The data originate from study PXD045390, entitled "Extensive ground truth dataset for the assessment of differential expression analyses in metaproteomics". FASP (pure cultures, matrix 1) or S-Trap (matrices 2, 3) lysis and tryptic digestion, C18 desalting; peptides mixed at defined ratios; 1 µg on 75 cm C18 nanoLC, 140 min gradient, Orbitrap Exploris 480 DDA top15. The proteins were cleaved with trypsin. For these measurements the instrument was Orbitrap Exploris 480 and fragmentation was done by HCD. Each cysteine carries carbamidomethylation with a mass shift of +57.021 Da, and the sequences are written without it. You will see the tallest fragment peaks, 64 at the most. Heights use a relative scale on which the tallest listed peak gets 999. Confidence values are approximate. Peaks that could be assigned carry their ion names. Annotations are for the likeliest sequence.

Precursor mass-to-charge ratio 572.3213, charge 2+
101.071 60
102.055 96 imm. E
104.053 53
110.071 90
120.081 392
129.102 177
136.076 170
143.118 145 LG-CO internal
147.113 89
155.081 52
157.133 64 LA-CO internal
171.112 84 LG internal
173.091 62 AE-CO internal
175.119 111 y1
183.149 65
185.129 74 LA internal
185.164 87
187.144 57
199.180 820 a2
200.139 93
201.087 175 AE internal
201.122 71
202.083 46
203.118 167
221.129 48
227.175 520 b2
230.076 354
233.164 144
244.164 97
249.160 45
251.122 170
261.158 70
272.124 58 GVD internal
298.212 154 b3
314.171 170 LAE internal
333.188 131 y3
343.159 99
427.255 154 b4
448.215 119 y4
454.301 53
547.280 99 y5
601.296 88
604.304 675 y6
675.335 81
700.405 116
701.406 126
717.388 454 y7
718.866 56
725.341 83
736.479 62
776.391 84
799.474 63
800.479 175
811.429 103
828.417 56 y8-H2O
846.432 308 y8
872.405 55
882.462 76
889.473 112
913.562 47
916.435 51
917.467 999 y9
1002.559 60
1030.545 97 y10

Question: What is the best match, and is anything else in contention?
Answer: LLAELGVDASR, 0.99
Likely co-fragmented peptide: DNIVVM[+15.9949]PLPK (2+, m/z 571.32): y1 147.113, b2 230.076, y2 244.164, b3 343.159, y4 454.301, y6 700.405, y7 799.474